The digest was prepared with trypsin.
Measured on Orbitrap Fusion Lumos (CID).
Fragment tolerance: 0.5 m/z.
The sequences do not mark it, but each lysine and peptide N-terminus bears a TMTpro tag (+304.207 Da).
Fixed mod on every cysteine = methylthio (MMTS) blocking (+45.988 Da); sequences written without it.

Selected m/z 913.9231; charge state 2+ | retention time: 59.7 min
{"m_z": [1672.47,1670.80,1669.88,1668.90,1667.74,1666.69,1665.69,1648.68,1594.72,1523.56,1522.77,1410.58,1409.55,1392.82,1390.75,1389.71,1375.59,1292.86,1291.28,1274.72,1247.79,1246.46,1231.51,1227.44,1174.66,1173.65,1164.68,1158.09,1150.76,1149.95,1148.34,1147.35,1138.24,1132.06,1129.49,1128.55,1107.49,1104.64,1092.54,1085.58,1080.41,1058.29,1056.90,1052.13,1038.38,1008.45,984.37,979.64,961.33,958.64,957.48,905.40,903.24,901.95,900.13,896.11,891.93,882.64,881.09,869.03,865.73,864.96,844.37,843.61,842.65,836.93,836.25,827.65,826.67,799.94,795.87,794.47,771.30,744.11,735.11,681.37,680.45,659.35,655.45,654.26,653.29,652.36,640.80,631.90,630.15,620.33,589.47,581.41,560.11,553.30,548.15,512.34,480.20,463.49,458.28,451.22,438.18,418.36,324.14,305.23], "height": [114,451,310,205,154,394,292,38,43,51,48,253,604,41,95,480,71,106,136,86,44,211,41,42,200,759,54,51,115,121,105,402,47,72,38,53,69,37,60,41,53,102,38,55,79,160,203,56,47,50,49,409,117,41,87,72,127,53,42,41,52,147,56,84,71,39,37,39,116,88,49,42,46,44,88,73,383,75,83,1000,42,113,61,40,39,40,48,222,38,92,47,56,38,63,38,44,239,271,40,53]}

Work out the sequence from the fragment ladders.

Neutral precursor mass: 1825.832 Da, from m/z 913.9231 at charge 2+.

We read the y series from the C-terminus, starting from water plus a proton (19.018):
y2 324.14: +305.12 = a gap that may be C(+45.99) + R (this step gives no order)
y3 438.18: +114.04 = N
y5 654.26: +216.08 = a gap that may be D + T, or E + S (this step gives no order)
y? 984.37: +330.11 = a gap of unknown composition
y? 1147.35: +162.98 = Y
y? 1246.46: +99.11 = V
y? 1409.55: +163.09 = Y
Going from the last y ion to the whole peptide (MH+): 417.29 = L/I with the terminal +304.21

b ions, from the N-terminus, starting at a proton (1.007):
b1 418.36: +417.35 = L/I with the terminal +304.21
b2 581.41: +163.05 = Y
b3 680.45: +99.04 = V
b4 843.61: +163.16 = Y
b5 957.48: +113.87 = N
b7 1173.65: +216.17 = a gap that may be D + T, or E + S (this step gives no order)
b8 1274.72: +101.07 = T
b9 1389.71: +114.99 = D
End of the b ladder to MH+ - H2O: 419.12 = a gap of unknown composition

These steps get as far as LYVYN[216.17 Da]TDN[305.12 Da], leaving the gaps open. L stands for leucine or isoleucine, which have the same mass.

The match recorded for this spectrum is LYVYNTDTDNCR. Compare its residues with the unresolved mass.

- TD: calculated 216.075, observed 216.17
- C[Methylthio]R: calculated 305.098, observed 305.12
The whole peptide comes to 1825.830 Da, against 1825.832 measured.

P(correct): 0.99
Ions assigned: [(654.26, "y5"), (1173.65, "b7"), (1409.55, "y11"), (1389.71, "b9"), (905.40, "prec-H2O++"), (1147.35, "y9"), (680.45, "b3"), (418.36, "b1"), (1410.58, "y11 M+1"), (438.18, "y3"), (581.41, "b2"), (1246.46, "y10"), (984.37, "y8"), (1174.66, "b7 M+1"), (652.36, "a3"), (1148.34, "y9 M+1"), (1390.75, "b9 M+1"), (553.30, "y4 or a2"), (1274.72, "b8"), (843.61, "b4"), (655.45, "y5 M+1"), (681.37, "b3 M+1"), (957.48, "b5"), (324.14, "y2")]